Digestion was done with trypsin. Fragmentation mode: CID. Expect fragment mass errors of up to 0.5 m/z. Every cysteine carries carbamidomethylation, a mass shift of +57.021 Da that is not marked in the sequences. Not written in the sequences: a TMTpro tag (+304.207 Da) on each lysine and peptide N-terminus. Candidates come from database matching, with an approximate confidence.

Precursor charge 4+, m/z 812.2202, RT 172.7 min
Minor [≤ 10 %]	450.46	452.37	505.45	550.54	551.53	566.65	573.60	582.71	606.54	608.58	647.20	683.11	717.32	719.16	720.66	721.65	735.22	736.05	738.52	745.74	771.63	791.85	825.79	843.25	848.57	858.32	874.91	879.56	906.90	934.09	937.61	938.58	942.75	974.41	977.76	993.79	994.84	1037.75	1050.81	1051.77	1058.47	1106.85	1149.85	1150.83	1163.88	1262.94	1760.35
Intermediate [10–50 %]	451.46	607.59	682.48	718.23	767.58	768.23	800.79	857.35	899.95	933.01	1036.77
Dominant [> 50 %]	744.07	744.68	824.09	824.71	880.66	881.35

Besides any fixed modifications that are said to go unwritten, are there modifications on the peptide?
No, there is none to report.

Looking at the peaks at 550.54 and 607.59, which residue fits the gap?
Gap 57.05: glycine (G), residue mass 57.02.

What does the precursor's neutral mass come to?
3244.852 Da, which is the difference m/z − 1.00728 multiplied by 4.

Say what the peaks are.
451.46 y1+ | 452.37 y1+ isotope | 550.54 y2+ | 551.53 y2+ isotope | 566.65 y8++ | 607.59 y3+ | 608.58 y3+ isotope | 647.20 b9++ | 682.48 b10++ | 718.23 b11++ | 720.66 y4+ | 721.65 y4+ isotope | 735.22 y11-H2O++ | 744.07 y11++ | 767.58 b12++ | 800.79 y12++ | 824.09 b13++ | 857.35 y13++ | 880.66 b14++ | 906.90 y14++ | 993.79 b16++ | 1036.77 a7+

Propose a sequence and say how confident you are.
TVPVFESVEAAVLLPEEPVSQLGVK
Posterior probability: 99%